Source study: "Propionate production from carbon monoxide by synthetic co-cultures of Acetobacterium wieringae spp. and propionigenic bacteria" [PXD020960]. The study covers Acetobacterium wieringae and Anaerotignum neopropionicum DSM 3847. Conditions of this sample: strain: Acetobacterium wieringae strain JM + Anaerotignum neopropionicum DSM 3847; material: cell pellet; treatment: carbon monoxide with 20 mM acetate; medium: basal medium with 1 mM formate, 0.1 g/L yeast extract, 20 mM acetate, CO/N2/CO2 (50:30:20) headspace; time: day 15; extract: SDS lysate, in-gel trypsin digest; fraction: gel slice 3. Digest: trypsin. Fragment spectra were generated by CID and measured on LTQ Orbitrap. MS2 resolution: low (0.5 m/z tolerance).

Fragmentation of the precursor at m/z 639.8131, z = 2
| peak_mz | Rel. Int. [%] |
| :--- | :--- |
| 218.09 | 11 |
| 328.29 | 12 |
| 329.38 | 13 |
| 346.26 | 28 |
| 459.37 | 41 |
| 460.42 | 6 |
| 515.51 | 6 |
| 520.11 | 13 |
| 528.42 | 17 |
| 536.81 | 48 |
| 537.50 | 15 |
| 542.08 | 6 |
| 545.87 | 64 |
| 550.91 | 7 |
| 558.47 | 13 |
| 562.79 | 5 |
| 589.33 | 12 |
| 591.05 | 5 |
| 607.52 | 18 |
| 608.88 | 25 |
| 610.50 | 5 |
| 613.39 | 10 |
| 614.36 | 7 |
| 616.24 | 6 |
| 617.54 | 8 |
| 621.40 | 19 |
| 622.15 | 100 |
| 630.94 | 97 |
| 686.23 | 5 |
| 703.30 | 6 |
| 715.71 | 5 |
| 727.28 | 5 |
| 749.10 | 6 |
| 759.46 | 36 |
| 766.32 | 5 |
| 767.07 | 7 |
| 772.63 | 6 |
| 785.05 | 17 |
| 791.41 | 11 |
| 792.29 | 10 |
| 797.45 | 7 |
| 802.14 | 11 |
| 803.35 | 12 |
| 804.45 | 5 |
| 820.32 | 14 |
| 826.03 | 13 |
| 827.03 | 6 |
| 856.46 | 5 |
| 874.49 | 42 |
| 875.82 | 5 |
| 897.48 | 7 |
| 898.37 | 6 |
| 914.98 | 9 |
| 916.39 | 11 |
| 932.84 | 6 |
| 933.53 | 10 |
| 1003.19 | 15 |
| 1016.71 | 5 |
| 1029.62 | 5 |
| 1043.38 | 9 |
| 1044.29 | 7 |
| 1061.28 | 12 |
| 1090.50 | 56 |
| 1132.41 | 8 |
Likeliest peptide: TSSEDNSVIQAK (prob. 99%)
Modifications: none; Error: +1.3 ppm; Intensity explained: 57%; Bonds covered: 9 of 11; Termini: one end was not made by the enzyme
Ion assignments:
precursor-H2O²⁺	630.94
y10²⁺	545.87
y10	1090.50
y10-H2O²⁺	536.81
y8	874.49
y4	459.37
y7	759.46
y3	346.26
b8	820.32
b5	520.11
y5	558.47
b10	1061.28
y11²⁺	589.33
b8-NH3	803.35
y3-H2O	328.29
b9-NH3	916.39
y2	218.09
b9	933.53
b10-H2O	1043.38
b11	1132.41
b10-H2O iso1	1044.29
b7-H2O	703.30
y4 iso1	460.42
b6-H2O	616.24
y8-H2O	856.46
b8-NH3 iso1	804.45